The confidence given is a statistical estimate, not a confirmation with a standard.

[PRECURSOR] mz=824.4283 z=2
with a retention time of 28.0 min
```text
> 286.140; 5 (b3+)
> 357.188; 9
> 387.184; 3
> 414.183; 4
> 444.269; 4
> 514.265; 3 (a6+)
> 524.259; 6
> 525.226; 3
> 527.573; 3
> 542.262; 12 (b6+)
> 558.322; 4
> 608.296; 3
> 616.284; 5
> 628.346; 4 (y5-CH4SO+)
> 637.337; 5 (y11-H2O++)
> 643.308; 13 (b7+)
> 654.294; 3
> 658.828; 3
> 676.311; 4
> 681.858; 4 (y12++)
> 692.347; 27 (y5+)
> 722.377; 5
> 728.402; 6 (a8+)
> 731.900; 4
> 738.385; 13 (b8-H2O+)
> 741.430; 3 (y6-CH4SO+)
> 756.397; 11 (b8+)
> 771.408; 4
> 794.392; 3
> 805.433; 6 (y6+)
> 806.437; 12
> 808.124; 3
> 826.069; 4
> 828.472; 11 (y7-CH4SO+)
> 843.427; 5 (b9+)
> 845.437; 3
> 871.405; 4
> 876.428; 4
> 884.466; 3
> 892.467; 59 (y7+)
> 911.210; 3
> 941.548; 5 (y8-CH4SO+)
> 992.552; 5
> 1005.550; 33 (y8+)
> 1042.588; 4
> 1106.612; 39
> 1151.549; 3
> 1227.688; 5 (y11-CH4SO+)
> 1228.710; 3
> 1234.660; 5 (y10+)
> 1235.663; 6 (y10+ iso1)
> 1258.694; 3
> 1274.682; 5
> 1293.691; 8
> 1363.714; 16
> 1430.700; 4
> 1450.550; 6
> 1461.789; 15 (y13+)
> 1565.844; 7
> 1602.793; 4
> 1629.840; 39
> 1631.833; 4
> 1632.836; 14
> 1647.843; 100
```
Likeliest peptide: GEVAGQTLSLM(+15.99)EQLR, probability 99%
PTMs: oxidation on M11 | Molecular formula: C68H118N20O25S | Error: +7.4 ppm | Matched intensity: 41% | Backbone bonds with an ion: 8 of 14 | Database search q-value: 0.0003 | Source protein: Glutamine--tRNA ligase (Qars1, Q8BML9) | Location: 211-225 | Measured neutral mass: 1646.842 Da

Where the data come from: This sample is of Mus musculus origin. Recorded for this sample: extract: SDS-PAGE lane, in-gel tryptic digest. Proteolysis was carried out with trypsin. The peptides were measured on timsTOF Pro.